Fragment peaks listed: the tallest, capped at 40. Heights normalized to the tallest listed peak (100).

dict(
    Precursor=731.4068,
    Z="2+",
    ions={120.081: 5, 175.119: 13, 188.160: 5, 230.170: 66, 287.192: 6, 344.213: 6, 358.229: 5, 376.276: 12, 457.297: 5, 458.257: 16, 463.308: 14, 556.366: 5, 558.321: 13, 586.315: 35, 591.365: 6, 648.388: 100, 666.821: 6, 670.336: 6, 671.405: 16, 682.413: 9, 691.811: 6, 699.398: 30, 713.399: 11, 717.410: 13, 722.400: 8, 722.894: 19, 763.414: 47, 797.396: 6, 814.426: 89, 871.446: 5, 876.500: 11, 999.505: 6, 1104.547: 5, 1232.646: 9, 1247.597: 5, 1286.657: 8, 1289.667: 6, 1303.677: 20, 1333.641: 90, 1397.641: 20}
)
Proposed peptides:
- (tmt)-GGNQLDGQSK(tmt) | 99%
Mods: a TMT 6/10/11-plex tag on the N-terminus and a TMT 6/10/11-plex tag on K10; Formula: C55[13C]8H106N16[15N]2O21; Theoretical neutral mass: 1460.7989 Da; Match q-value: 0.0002; Observed mass: 1460.799 Da; Residues whose order the peaks leave open: none
Fragment ions: 376.276: y1 | 463.308: y2 | 591.365: y3 | 648.388: y4 | 763.414: y5 | 876.500: y6 | 287.192: b1 | 344.213: b2 | 458.257: b3 | 586.315: b4 | 699.398: b5 | 814.426: b6 | 871.446: b7 | 999.505: b8 | 797.396: b6-NH3 | 558.321: a4 | 671.405: a5 | 722.400: precursor-H2O²⁺ | 722.894: precursor-NH3²⁺ | 230.170: intact tag

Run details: Sample organism: Staphylococcus aureus. Recorded for this sample: tmt mix: ticagrelor doses and temperatures (2D thermal proteome profiling). Proteins were proteolysed with trypsin. Instrument for these spectra: Q Exactive.